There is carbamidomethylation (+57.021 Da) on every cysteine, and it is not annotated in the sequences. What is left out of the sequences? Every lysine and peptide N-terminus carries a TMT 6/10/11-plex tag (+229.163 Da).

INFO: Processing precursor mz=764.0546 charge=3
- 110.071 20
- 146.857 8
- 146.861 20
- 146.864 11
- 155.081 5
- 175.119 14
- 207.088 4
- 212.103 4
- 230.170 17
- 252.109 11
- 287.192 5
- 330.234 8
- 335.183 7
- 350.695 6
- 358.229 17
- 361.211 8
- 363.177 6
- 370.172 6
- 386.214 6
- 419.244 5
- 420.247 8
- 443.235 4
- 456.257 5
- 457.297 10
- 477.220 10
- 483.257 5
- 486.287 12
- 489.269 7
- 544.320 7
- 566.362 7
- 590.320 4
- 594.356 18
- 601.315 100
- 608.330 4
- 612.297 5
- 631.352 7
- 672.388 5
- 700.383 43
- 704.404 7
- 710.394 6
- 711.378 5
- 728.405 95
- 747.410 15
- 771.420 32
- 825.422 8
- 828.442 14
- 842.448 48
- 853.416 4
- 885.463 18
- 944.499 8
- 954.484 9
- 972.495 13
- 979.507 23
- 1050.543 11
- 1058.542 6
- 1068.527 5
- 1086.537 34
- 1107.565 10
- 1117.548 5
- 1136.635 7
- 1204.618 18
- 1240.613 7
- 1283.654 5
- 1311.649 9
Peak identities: y1 +R = 175.119, y5 = 544.320, y6 +S = 631.352, y7 +P = 728.405, y8 +N = 842.448, y9 +H = 979.507, y10 +A = 1050.543, y11 +G = 1107.565, y12 +P = 1204.618, b1 +G = 287.192, b2 +A = 358.229, b3 +Q = 486.287, b4 +D = 601.315, b5 +V = 700.383, b6 +A = 771.420, b7 +G = 828.442, b8 +G = 885.463, b9 +S = 972.495, b10 +N = 1086.537, b12 +PG = 1240.613, b13 +A = 1311.649, y4-NH3 = 456.257, y7-H2O = 710.394, y7-NH3 = 711.378, y8-NH3 = 825.422, b9-H2O = 954.484, b10-H2O = 1068.527, a2 = 330.234, a5 = 672.388, a9 = 944.499, a10 = 1058.542, a13 = 1283.654, internal-PG = 155.081, internal-NP = 212.103, internal-HN = 252.109, internal-PGAH = 363.177, internal-NPSA = 370.172, internal-PGAHN = 477.220, internal-PSANL = 483.257, H immonium = 110.071, cleaved tag = 230.170
What it could be:
1. GAQDVAGGSNPGAHNPSANLAR [almost certain]
PTMs: only the fixed ones | Mass error: +0.3 ppm | Explained intensity: 79% | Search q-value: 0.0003 | Source protein: Insulin receptor substrate 4 (IRS4, O14654) | Species: Homo sapiens | Observed mass: 2289.142 Da | Order not shown by the fragments: A18-A21

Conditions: Species in the dataset: Homo sapiens and Bos taurus. The study maps C-terminal cyclic imide post-translational modifications in proteins and tests whether the E3 ligase adaptor cereblon recognises them as degrons. Proteomes of tissues (red blood cells, bovine lens) and human cell lines were profiled by TMT-labelled quantitative proteomics to see how cereblon regulates these modifications globally. Recorded for this sample: strain: HEK293T; material: cells. Proteolysis: trypsin. Precursors were fragmented using HCD; instrument: Orbitrap Fusion Lumos.